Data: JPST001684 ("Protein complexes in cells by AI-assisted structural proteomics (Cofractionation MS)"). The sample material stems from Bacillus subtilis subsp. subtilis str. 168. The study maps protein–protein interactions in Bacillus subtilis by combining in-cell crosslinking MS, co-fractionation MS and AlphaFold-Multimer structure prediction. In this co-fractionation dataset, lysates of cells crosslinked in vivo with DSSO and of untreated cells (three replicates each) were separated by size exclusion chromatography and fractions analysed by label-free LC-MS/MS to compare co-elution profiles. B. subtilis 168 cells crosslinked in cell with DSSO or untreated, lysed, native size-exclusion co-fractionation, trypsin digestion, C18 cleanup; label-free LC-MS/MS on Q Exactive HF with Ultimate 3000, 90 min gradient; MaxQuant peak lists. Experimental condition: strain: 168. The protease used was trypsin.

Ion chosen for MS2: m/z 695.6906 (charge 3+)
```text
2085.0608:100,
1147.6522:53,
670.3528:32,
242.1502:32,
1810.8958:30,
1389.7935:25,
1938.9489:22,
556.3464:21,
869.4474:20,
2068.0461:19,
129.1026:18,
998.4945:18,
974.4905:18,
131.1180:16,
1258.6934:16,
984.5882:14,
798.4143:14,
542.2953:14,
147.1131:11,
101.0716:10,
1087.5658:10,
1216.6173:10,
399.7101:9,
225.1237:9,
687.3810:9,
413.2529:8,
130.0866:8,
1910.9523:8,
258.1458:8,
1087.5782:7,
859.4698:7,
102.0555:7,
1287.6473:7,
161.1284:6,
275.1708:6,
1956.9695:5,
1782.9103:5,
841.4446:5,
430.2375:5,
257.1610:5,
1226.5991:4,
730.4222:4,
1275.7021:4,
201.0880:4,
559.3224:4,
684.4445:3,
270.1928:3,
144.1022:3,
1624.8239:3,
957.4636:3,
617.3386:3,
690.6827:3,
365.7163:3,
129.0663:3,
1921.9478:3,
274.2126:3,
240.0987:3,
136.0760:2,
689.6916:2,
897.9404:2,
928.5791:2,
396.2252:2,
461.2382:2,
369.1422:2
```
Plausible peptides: {"RIE(+14.02)EQQAELDEIRGEQK": "very likely"}
Formula: C86H145N27O33
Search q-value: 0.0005
Protein match: Peptide chain release factor 2 (prfB, P28367)
Protein's organism: Bacillus subtilis
Neutral mass: 2084.050 Da
Residues whose order the peaks leave open: R1-I2, G14-E15
Fragment assignments:
```text
2085.0608:100 <precursor>,
1147.6522:53 <unknown>,
670.3528:32 <b5>,
242.1502:32 <unknown>,
1810.8958:30 <b15>,
1389.7935:25 <unknown>,
1938.9489:22 <b16>,
556.3464:21 <unknown>,
869.4474:20 <b7>,
2068.0461:19 <unknown>,
129.1026:18 <y1-H2O>,
998.4945:18 <b8>,
974.4905:18 <y8>,
131.1180:16 <unknown>,
1258.6934:16 <unknown>,
984.5882:14 <unknown>,
798.4143:14 <b6>,
542.2953:14 <b4>,
147.1131:11 <y1>,
101.0716:10 <Q immonium>,
1087.5658:10 <unknown>,
1216.6173:10 <y10>,
399.7101:9 <b6^2>,
225.1237:9 <unknown>,
687.3810:9 <unknown>,
413.2529:8 <b3>,
130.0866:8 <y1-NH3>,
1910.9523:8 <y16-H2O>,
258.1458:8 <y2-NH3>,
1087.5782:7 <y9>,
859.4698:7 <y7>,
102.0555:7 <E immonium>,
1287.6473:7 <y11>,
161.1284:6 <unknown>,
275.1708:6 <y2>,
1956.9695:5 <unknown>,
1782.9103:5 <a15>,
841.4446:5 <unknown>,
430.2375:5 <y7^2>,
257.1610:5 <y2-H2O>,
1226.5991:4 <b10>,
730.4222:4 <y6>,
1275.7021:4 <unknown>,
201.0880:4 <AE internal>,
559.3224:4 <unknown>,
684.4445:3 <unknown>,
270.1928:3 <b2>,
144.1022:3 <unknown>,
1624.8239:3 <b13>,
957.4636:3 <y8-NH3>,
617.3386:3 <y5>,
690.6827:3 <unknown>,
365.7163:3 <y6^2>,
129.0663:3 <unknown>,
1921.9478:3 <b16-NH3>,
274.2126:3 <unknown>,
240.0987:3 <unknown>,
136.0760:2 <unknown>,
689.6916:2 <precursor-H2O^3>,
897.9404:2 <unknown>,
928.5791:2 <unknown>,
396.2252:2 <b3-NH3>,
461.2382:2 <y4>,
369.1422:2 <unknown>
```